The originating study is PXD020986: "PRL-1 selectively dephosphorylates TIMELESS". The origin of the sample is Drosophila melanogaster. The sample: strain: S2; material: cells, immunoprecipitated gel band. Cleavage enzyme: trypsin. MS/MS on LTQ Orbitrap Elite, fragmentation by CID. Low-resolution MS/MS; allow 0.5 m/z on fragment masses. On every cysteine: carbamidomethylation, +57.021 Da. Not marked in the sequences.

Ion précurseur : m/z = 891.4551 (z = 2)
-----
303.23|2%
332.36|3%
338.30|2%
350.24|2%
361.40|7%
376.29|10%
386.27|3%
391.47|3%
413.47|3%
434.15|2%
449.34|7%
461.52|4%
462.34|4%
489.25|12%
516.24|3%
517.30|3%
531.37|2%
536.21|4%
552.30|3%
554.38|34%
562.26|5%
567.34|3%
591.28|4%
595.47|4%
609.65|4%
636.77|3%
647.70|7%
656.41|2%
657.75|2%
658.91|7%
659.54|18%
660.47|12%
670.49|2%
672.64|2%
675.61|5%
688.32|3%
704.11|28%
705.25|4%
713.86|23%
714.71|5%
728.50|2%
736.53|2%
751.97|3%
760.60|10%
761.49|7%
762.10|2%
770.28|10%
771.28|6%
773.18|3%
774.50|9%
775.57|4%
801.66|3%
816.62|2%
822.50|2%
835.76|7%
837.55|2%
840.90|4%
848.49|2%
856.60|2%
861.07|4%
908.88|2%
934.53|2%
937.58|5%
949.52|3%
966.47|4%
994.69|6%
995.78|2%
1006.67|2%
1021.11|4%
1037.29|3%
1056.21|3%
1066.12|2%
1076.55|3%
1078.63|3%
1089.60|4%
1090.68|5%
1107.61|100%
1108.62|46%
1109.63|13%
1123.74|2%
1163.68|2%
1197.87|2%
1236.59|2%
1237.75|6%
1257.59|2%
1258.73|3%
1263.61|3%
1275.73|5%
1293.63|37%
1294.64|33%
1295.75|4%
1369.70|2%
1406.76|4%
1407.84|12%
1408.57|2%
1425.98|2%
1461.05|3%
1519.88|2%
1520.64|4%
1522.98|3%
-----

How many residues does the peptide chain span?
16 residues in total.

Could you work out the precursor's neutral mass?
1780.896 Da, the result of (m/z minus 1.00728) times 2.

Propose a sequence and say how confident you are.
VYLIGEP[Oxidation]GYDGIKGER [90%]

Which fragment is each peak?
361.40 y3, 659.54 y6, 774.50 y7, 937.58 y8, 994.69 y9, 1107.61 y10, 554.38 y10(2+), 1236.59 y11, 1293.63 y12, 1406.76 y13, 704.11 y13(2+), 1519.88 y14, 376.29 b3, 1123.74 b10, 1089.60 y10-18, 1090.68 y10-17, 770.28 b7-18, 489.25 y4 or b4, 760.60 y14(2+) or a7, 771.28 b7-18 isotope, 775.57 y7 isotope, 995.78 y9 isotope, 1108.62 y10 isotope, 1294.64 y12 isotope

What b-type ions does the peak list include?
b3 and b10.

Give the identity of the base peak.
The peak at m/z 1107.61 is the ion y10, which here means the last 10 residues (PGYDGIKGER), charge 1+.

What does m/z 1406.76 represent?
mz=1406.76; ion=y13; description=the last 13 residues (IGEPGYDGIKGER), charge 1+